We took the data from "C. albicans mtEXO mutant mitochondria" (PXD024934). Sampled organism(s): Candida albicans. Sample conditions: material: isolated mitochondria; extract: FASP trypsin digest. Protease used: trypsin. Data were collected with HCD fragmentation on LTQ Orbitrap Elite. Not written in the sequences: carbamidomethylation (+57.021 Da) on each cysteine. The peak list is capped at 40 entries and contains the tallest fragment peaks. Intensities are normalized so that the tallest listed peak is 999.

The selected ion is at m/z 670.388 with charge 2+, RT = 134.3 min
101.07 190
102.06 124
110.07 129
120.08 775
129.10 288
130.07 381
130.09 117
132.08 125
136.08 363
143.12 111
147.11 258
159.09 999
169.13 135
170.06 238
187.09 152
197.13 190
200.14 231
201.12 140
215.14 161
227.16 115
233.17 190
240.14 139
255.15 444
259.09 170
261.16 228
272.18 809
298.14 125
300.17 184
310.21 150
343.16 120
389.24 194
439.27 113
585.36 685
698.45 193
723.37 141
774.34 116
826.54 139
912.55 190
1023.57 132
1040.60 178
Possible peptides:
1) WLQDVLPVLEK (prob. 0.99)
Chemical formula: C64H102N14O17
Monoisotopic mass: 1338.7547 Da
Cleavages seen: 6 of 10
Fragment ions:
101.07 190 imm. Q
102.06 124 imm. E
110.07 129 ?
120.08 775 ?
129.10 288 y1-H2O
130.07 381 ?
130.09 117 y1-NH3
132.08 125 ?
136.08 363 ?
143.12 111 ?
147.11 258 y1
159.09 999 imm. W
169.13 135 ?
170.06 238 ?
187.09 152 ?
197.13 190 ?
200.14 231 ?
201.12 140 ?
215.14 161 ?
227.16 115 ?
233.17 190 ?
240.14 139 ?
255.15 444 ?
259.09 170 ?
261.16 228 ?
272.18 809 a2
298.14 125 ?
300.17 184 b2
310.21 150 int(VLP)
343.16 120 int(QDV)
389.24 194 y3
439.27 113 ?
585.36 685 y5
698.45 193 y6
723.37 141 ?
774.34 116 ?
826.54 139 ?
912.55 190 y8
1023.57 132 y9-NH3
1040.60 178 y9